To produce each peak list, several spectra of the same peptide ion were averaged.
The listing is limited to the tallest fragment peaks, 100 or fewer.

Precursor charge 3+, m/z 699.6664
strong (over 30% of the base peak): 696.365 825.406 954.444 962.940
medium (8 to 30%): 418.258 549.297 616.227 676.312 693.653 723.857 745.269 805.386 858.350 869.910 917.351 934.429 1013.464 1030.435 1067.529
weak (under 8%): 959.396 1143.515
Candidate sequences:
  ATGEEYHELLEEFMTAVK (very high)
Modified residues: none | Chemical formula: C93H141N21O32S | Explained intensity: 88%
What each peak is: {"418.258": "y4", "549.297": "y5", "693.653": "parent-H2O+++", "696.365": "y6", "723.857": "y12++", "805.386": "y13++", "825.406": "y7", "869.910": "y14++", "917.351": "b8", "934.429": "y15++", "954.444": "y8", "962.940": "y16++", "1013.464": "y17++", "1030.435": "b9", "1067.529": "y9", "1143.515": "b10"}

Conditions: The sample was prepared from Zea mays. Fragment ions were generated by CID.